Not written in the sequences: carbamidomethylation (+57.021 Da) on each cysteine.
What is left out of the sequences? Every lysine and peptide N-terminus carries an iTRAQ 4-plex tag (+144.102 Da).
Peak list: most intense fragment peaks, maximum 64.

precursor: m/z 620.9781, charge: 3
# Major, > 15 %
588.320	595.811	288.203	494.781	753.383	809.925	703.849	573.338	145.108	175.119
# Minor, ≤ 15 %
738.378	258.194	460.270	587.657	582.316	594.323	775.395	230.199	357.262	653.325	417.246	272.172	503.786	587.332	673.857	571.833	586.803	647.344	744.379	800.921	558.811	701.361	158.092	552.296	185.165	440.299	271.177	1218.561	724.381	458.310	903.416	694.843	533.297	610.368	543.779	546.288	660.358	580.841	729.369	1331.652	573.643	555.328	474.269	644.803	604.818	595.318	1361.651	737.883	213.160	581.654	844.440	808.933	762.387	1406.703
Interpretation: IVTDSDS[+79.9663]KTEELR
Match confidence: 99%
Mods: phosphorylation on S7 | Chemical formula: C69[13C]6H130N19[15N]2O31P | Theoretical neutral mass: 1859.9121 Da | Explained intensity: 75% | Cleavages seen: 10 of 12 | Protein match: STE20-like serine/threonine-protein kinase (SLK, Q9H2G2) | Protein positions: 812-824 | Species: Homo sapiens | Precursor neutral mass: 1859.912 Da | Stretches of unproven order: S5-D6, K8-T9
Peak assignments: 145.108 [cleaved tag]; 158.092 [y_1-NH3]; 175.119 [y_1]; 230.199 [a_1]; 258.194 [b_1]; 271.177 [y_2-NH3]; 288.203 [y_2]; 357.262 [b_2]; 417.246 [y_3]; 440.299 [b_3-H2O]; 458.310 [b_3]; 460.270 [y_6^2]; 494.781 [y_7-H3PO4^2]; 546.288 [y_4]; 552.296 [y_8-H3PO4^2]; 555.328 [b_4-H2O]; 558.811 [b_8-H3PO4^2]; 573.338 [b_4]; 588.320 [precursor-H3PO4^3]; 595.811 [y_9-H3PO4^2]; 644.803 [y_9^2]; 653.325 [y_10-H3PO4^2]; 673.857 [b_10-H3PO4^2]; 703.849 [y_11-H3PO4^2]; 738.378 [b_11-H3PO4^2]; 753.383 [y_12-H3PO4^2]; 775.395 [b_6]

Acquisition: Biological source: Homo sapiens. Conditions of this sample: strain: HCT116; material: cells; extract: IMAC phosphopeptide enrichment; itraq mix: metastatic clone (116, 117) and non-metastatic parent clone (114, 115). The sample was digested using trypsin. Spectra were acquired on LTQ Orbitrap Velos.